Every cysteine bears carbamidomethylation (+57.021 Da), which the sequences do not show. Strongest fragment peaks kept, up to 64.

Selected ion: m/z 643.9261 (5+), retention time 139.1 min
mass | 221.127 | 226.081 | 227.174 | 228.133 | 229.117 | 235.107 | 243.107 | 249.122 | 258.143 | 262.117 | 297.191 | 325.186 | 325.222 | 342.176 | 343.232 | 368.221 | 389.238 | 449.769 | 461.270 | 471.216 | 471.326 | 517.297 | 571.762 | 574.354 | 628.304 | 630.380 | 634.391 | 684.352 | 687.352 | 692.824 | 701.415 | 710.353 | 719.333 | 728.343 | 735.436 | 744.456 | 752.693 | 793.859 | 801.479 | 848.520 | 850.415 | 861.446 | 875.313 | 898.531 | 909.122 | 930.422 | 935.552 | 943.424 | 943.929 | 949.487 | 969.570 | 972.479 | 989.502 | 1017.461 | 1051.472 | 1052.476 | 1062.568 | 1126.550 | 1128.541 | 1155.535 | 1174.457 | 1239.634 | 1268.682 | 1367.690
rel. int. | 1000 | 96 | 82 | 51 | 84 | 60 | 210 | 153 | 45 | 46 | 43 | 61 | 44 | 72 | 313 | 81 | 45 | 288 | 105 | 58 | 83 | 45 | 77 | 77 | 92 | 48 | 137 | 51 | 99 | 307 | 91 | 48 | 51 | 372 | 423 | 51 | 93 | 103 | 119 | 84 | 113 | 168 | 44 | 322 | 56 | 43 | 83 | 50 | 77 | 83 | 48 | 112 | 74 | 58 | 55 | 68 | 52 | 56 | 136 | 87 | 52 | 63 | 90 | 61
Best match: TFNQVEIKPEMCGHYLGEFSITYKPVK
Match confidence: 90%
Other candidates: none close
Elemental formula: C147H223N35O42S2
Share of listed intensity explained: 48%
Bond coverage: 11 of 26
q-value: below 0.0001
Source protein: 40S ribosomal protein S15 (RPS15, A0A671UJX3)
Protein positions: 101-127
Precursor neutral mass: 3214.594 Da
Ions assigned: 221.127 [a2] | 735.436 [y6] | 343.232 [y3] | 243.107 [NQ internal] | 861.446 [y15-NH3^2] | 249.122 [b2] | 634.391 [y5] | 1128.541 [y19^2] | 752.693 [y19^3] | 1268.682 [y11] | 229.117 [VE internal] | 848.520 [y7] | 935.552 [y8] | 471.326 [y4] | 368.221 [y6^2] | 342.176 [NQV internal] | 235.107 [FS internal] | 471.216 [NQVE internal] | 909.122 [y23^3] | 719.333 [b6] | 228.133 [QV internal] | 262.117 [FN internal] | 325.222 [y3-H2O]

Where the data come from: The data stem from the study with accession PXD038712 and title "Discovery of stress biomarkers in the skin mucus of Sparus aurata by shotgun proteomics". Sample organism: Sparus aurata. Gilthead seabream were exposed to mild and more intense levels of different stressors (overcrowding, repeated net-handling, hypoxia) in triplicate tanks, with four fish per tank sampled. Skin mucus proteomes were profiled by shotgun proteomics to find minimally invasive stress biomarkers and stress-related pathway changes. Sample conditions: material: skin mucus; treatment: hypoxia. Digestion was done with trypsin. Instrument | Q Exactive.